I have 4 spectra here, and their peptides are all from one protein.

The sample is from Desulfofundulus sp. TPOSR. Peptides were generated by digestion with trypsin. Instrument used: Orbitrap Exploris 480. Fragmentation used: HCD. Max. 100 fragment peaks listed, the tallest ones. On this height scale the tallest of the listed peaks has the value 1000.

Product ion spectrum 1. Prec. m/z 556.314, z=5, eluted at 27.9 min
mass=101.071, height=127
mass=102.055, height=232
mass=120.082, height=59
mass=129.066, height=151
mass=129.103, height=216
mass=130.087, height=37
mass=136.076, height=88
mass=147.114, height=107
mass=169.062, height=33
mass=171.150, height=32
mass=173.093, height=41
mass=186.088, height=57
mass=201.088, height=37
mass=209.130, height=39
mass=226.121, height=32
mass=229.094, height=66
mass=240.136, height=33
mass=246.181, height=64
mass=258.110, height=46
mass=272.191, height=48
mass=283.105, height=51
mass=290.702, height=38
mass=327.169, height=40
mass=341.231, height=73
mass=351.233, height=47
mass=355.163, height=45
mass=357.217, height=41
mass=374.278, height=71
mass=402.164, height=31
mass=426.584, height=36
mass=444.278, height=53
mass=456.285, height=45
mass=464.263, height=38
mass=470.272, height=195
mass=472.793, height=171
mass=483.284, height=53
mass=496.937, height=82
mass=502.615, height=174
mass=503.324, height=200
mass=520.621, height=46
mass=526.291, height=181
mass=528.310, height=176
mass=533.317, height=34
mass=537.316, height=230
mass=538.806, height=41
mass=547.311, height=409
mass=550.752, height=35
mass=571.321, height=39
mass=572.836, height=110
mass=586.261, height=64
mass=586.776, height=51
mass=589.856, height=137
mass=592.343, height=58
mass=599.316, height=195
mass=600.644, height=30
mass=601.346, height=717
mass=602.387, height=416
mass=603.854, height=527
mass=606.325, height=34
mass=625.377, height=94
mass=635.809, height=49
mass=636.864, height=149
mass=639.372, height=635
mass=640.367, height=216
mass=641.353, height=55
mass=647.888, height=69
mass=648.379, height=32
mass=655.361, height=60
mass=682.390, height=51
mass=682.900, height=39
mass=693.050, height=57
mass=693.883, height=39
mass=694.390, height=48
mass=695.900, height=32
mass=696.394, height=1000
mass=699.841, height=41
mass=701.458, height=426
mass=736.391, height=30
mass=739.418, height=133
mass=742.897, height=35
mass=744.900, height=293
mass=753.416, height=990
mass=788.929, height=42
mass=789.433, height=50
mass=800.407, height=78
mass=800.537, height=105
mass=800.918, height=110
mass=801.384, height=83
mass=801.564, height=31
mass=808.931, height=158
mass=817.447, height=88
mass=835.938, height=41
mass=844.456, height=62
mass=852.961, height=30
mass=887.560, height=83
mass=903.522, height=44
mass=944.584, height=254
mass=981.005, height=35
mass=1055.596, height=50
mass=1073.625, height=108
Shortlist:
#1 RALEEPLRQIANNAGAEGSVVVEKVK (0.99)
Peak labels:
- 101.071: Q immonium
- 102.055: E immonium
- 129.066: internal-AG
- 129.103: y1-H2O+
- 130.087: y1-NH3+
- 147.114: y1+
- 173.093: internal-AE-CO
- 186.088: internal-AN
- 201.088: internal-AE
- 229.094: internal-NN
- 246.181: y2+
- 258.110: internal-GAE
- 341.231: b3+
- 351.233: y6++
- 357.217: internal-VEK
- 374.278: y3+
- 426.584: b11+++
- 456.285: internal-VVEK
- 470.272: b4+
- 472.793: y9++
- 483.284: b8++
- 502.615: b13+++
- 503.324: y4+
- 526.291: b14+++
- 528.310: y10-H2O++
- 537.316: y10++
- 547.311: b9++
- 571.321: a5+
- 572.836: y11++
- 592.343: y12-H2O++
- 599.316: b5+
- 601.346: y12++
- 602.387: y5+
- 603.854: b10++
- 636.864: y13++
- 639.372: b11++
- 693.883: y14++
- 694.390: y14++ iso1
- 696.394: b12++
- 701.458: y6+
- 744.900: b13-NH3++
- 753.416: b13++
- 788.929: b14++
- 789.433: b14++ iso1
- 808.931: b15-NH3++
- 817.447: b15++
- 844.456: b16-NH3++
- 852.961: b16++
- 887.560: y8+
- 944.584: y9+
- 981.005: b19-NH3++
- 1073.625: y10+

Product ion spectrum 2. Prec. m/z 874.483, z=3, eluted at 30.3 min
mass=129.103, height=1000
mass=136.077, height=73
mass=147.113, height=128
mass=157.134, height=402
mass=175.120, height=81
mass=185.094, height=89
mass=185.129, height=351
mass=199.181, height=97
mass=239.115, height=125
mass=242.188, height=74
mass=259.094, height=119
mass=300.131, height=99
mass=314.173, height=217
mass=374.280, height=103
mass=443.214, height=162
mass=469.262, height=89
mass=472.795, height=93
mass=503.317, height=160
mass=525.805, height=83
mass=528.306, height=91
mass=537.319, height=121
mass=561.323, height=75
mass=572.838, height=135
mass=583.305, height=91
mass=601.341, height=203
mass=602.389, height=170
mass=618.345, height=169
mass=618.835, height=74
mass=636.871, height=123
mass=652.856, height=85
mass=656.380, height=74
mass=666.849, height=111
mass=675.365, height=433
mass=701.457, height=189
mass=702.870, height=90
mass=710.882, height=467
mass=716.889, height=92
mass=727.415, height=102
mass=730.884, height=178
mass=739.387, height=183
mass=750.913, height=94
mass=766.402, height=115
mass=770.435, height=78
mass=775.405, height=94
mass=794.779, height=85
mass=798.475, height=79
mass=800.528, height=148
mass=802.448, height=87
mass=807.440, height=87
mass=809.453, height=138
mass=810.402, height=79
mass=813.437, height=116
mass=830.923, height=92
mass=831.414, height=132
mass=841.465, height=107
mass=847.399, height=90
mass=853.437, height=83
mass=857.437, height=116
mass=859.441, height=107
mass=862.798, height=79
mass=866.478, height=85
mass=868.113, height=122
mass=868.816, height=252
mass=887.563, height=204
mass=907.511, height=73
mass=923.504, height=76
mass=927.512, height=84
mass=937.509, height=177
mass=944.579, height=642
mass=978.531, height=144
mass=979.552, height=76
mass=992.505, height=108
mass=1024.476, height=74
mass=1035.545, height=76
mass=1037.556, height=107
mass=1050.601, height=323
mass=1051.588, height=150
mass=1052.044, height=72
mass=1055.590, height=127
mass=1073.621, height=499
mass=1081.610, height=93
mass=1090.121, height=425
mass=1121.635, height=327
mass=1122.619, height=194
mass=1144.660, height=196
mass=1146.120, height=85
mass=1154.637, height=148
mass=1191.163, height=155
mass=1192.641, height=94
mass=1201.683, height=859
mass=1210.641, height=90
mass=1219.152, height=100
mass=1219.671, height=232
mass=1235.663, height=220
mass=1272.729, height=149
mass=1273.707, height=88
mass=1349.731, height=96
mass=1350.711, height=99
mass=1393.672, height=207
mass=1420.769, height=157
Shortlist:
#1 ALEEPLRQIANNAGAEGSVVVEKVK (0.99)
Peak labels:
- 129.103: y1-H2O+
- 147.113: y1+
- 157.134: a2+
- 185.129: b2+
- 259.094: internal-EE
- 300.131: internal-ANN
- 314.173: b3+
- 374.280: y3+
- 443.214: b4+
- 469.262: b8++
- 472.795: y9++
- 503.317: y4+
- 525.805: b9++
- 528.306: y10-H2O++
- 537.319: y10++
- 561.323: b10++
- 572.838: y11++
- 601.341: y12++
- 602.389: y5+
- 618.345: b11++
- 636.871: y13++
- 666.849: b12-NH3++
- 675.365: b12++
- 701.457: y6+
- 710.882: b13++
- 730.884: b14-NH3++
- 739.387: b14++
- 750.913: y15++
- 766.402: b15-NH3++
- 800.528: y7+
- 809.453: b7+
- 830.923: b16-NH3++
- 859.441: b17-NH3++
- 868.816: precursor-NH3+++
- 887.563: y8+
- 937.509: b8+
- 944.579: y9+
- 1050.601: b9+
- 1073.621: y10+
- 1081.610: y21-NH3++
- 1090.121: y21++
- 1121.635: b10+
- 1144.660: y11+
- 1146.120: y22-NH3++
- 1154.637: y22++
- 1201.683: y12+
- 1210.641: y23-NH3++
- 1219.152: y23++
- 1235.663: b11+
- 1272.729: y13+
- 1349.731: b12+
- 1420.769: b13+

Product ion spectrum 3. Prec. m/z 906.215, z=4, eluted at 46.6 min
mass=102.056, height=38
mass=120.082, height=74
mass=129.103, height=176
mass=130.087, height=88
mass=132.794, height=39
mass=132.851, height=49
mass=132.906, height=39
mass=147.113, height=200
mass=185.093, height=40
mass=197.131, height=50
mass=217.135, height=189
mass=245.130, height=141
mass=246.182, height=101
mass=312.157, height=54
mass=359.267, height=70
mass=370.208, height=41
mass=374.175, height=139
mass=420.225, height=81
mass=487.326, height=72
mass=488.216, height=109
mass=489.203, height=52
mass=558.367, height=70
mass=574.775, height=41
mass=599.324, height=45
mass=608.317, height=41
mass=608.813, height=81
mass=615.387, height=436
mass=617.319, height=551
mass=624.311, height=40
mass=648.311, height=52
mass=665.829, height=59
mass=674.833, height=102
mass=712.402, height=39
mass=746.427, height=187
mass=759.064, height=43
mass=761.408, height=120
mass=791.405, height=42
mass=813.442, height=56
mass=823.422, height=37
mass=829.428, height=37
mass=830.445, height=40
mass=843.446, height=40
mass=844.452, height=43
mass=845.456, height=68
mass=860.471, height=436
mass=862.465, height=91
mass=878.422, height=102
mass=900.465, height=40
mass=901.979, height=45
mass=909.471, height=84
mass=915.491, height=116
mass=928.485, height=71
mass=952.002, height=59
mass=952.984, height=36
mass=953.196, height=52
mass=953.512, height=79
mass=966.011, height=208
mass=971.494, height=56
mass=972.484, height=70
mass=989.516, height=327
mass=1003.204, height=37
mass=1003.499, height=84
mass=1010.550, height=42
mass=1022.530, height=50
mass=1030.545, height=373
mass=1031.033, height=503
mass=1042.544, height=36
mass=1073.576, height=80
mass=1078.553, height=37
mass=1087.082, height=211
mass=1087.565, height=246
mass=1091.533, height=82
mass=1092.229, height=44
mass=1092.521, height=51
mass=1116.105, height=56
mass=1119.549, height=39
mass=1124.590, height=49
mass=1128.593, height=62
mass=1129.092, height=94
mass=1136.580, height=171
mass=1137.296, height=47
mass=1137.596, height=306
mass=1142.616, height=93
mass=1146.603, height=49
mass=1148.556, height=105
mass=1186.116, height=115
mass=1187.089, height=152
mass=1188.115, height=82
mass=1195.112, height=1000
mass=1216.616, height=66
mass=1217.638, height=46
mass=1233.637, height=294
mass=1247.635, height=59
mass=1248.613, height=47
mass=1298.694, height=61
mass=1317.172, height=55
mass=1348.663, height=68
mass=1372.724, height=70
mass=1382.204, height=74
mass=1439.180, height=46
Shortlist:
#1 KFGSPMITNDGVTIAREIELTDPFENMGAQLVK (0.99)
Peak labels:
- 102.056: E immonium
- 120.082: F immonium
- 129.103: y1-H2O+
- 130.087: y1-NH3+
- 147.113: y1+
- 185.093: internal-SP
- 217.135: internal-PF-CO
- 245.130: internal-PF
- 246.182: y2+
- 359.267: y3+
- 370.208: internal-GAQL
- 374.175: internal-PFE
- 420.225: b4+
- 487.326: y4+
- 488.216: internal-PFEN
- 489.203: internal-DPFE
- 558.367: y5+
- 574.775: b11++
- 608.317: y11-H2O++
- 608.813: y11-NH3++
- 615.387: y6+
- 617.319: y11++
- 624.311: b12++
- 648.311: b6+
- 665.829: b13-H2O++
- 674.833: b13++
- 746.427: y7+
- 761.408: b7+
- 829.428: b23+++
- 843.446: y8-NH3+
- 844.452: y23+++
- 860.471: y8+
- 862.465: b8+
- 900.465: b17-H2O++
- 909.471: b17++
- 966.011: b18++
- 971.494: y9-H2O+
- 972.484: y9-NH3+
- 989.516: y9+
- 1030.545: b19++
- 1078.553: b20-NH3++
- 1087.082: b20++
- 1091.533: b10+
- 1119.549: y10-NH3+
- 1128.593: b21-H2O++
- 1129.092: b21-NH3++
- 1136.580: y10+
- 1137.596: b21++
- 1148.556: b11+
- 1186.116: b22-H2O++
- 1188.115: y21++
- 1195.112: b22++
- 1216.616: y11-NH3+
- 1233.637: y11+
- 1317.172: b24++
- 1348.663: b13+

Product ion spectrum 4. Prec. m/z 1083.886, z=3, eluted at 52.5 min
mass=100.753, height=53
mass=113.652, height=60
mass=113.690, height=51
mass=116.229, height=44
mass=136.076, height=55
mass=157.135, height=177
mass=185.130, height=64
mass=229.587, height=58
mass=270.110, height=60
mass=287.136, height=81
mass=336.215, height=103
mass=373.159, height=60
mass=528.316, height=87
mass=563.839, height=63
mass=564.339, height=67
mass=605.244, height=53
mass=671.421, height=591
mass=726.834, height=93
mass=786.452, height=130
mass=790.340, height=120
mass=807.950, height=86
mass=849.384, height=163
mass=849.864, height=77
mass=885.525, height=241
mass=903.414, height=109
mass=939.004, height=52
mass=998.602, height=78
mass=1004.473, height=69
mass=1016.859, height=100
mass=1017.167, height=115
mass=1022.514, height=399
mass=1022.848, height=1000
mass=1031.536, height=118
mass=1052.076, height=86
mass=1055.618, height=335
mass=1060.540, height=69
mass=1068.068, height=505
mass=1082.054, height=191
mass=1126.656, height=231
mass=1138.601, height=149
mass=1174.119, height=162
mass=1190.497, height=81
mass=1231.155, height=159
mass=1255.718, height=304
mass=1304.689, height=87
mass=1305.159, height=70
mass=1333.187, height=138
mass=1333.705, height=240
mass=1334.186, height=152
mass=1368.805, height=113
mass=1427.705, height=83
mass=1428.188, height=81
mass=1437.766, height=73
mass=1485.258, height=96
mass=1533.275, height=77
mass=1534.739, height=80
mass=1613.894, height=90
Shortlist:
#1 ALPDGMGFNALTGEYVNMIEAGIVDPAKVTR (0.99)
Peak labels:
- 136.076: Y immonium
- 157.135: a2+
- 185.130: b2+
- 270.110: internal-PDG
- 336.215: y6++
- 528.316: y10++
- 563.839: y11++
- 564.339: y11++ iso1
- 605.244: internal-PDGMGF
- 671.421: y6+
- 786.452: y7+
- 885.525: y8+
- 903.414: b9+
- 998.602: y9+
- 1022.514: y19-H2O++
- 1031.536: y19++
- 1055.618: y10+
- 1082.054: y20++
- 1126.656: y11+
- 1138.601: y21++
- 1174.119: y22++
- 1231.155: y23++
- 1255.718: y12+
- 1304.689: y24++
- 1333.187: y25++
- 1368.805: y13+
- 1533.275: y29++
- 1613.894: y15+

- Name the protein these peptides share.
  Chaperonin GroEL (groEL, A0A1M6E6S5, Desulfofundulus thermosubterraneus).

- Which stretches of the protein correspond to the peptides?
  KFGSPMITNDGVTIAREIELTDPFENMGAQLVK (43-75), RALEEPLRQIANNAGAEGSVVVEKVK (444-469), ALEEPLRQIANNAGAEGSVVVEKVK (445-469), ALPDGMGFNALTGEYVNMIEAGIVDPAKVTR (470-500).

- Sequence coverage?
  Covered residues: 90/539 (17%).